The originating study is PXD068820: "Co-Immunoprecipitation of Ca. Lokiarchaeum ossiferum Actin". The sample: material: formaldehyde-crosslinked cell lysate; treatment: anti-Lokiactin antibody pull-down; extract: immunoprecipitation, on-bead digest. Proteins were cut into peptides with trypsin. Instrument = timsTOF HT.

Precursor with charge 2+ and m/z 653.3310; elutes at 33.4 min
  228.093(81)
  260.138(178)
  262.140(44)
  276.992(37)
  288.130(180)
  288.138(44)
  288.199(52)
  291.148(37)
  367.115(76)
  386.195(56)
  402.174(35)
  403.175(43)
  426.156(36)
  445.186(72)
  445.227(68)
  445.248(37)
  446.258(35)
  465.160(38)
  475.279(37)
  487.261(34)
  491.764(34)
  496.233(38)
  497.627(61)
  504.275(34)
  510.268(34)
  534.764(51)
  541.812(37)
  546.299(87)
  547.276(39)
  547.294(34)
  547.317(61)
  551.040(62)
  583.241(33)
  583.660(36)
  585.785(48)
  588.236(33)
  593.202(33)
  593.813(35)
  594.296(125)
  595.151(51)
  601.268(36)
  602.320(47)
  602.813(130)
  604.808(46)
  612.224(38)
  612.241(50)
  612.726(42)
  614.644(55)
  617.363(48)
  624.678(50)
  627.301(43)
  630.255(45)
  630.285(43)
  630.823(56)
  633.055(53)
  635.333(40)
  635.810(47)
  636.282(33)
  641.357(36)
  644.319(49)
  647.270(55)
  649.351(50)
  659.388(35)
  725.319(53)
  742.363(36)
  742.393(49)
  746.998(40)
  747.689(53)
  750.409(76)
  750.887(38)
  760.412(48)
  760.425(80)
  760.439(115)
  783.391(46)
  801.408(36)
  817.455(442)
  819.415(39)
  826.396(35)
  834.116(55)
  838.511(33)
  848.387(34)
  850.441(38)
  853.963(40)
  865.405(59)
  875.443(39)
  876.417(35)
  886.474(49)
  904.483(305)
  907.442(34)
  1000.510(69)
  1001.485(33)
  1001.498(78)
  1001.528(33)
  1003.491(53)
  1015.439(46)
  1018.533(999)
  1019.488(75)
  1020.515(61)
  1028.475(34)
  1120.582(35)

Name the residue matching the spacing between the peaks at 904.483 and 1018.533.
The residue mass of asparagine (N) is 114.043, which matches the gap of 114.050.

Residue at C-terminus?
Arginine (R).

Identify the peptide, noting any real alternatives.
1. TWNSGTLTNGVR, firm

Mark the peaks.
1018.533  y10
817.455  y8
904.483  y9
260.138  a2
602.813  y11(2+)
594.296  y11-NH3(2+)
546.299  y5
760.425  y7
1001.498  y10-NH3
445.186  internal WNSG
1000.510  y10-H2O
647.270  b6
644.319  precursor-H2O(2+)
886.474  y9-H2O
1015.439  b10-NH3
630.255  b6-NH3
288.138  b2
445.248  y4
742.363  b7-H2O
659.388  y6
402.174  b3
593.813  y11-H2O(2+)

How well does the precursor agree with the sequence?
+0.1 ppm, based on a calculated m/z of 653.3309.

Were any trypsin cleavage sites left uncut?
Count: 0.

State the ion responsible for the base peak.
That's y10 at m/z 1018.533, in other words the last 10 residues (NSGTLTNGVR), charge 1+.

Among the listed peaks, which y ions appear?
y4, y5, y6, y7, y8, y9, y10 and y11.